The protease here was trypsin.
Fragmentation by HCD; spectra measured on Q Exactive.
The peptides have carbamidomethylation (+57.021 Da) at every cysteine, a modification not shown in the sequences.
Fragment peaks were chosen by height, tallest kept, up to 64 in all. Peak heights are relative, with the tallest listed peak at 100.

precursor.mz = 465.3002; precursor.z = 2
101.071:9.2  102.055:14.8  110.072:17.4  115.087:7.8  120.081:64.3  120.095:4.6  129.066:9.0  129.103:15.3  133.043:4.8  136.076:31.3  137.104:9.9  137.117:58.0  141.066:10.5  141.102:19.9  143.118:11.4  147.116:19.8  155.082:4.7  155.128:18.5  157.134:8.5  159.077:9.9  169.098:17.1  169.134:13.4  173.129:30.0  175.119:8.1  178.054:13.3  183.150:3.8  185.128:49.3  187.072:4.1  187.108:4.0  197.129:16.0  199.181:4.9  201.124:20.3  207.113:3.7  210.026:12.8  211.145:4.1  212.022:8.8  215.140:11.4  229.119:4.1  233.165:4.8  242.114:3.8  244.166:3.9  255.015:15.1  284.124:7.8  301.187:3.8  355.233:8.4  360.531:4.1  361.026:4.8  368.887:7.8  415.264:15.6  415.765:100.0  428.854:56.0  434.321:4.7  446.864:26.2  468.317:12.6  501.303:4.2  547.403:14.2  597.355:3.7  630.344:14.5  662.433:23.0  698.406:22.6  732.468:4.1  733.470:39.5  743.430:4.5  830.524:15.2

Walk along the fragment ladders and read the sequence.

The uncharged mass of the precursor at m/z 465.3002 (2+) is 928.586 Da.

y ladder (C-terminus first), start = water + proton (19.018):
y1 185.128: +166.110 = R(+10.01)
y(n) 434.321: +249.193 = unidentified residues
y(n) 547.403: +113.082 = L/I
y(n) 662.433: +115.030 = D
y(n) 733.470: +71.037 = A
y(n) 830.524: +97.054 = P
From the final y ion to the whole peptide (MH+): 99.07 = V

Result: VPADL[gap 249.193]R[Label:13C(6)15N(4)], incomplete where a mass is shown. L stands for leucine or isoleucine, which have the same mass.

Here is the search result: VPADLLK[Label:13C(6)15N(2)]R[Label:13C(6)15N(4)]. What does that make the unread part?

249.193 = LK[Label:13C(6)15N(2)] (calculated 249.193)
Peptide mass: 928.582 Da (calculated).

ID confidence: 0.99
Fragment assignments:
- 185.128: y1
- 434.321: y3
- 547.403: y4
- 662.433: y5
- 733.470: y6
- 830.524: y7
- 415.765: y7++
- 197.129: b2
- 169.134: a2
- 284.124: internal PAD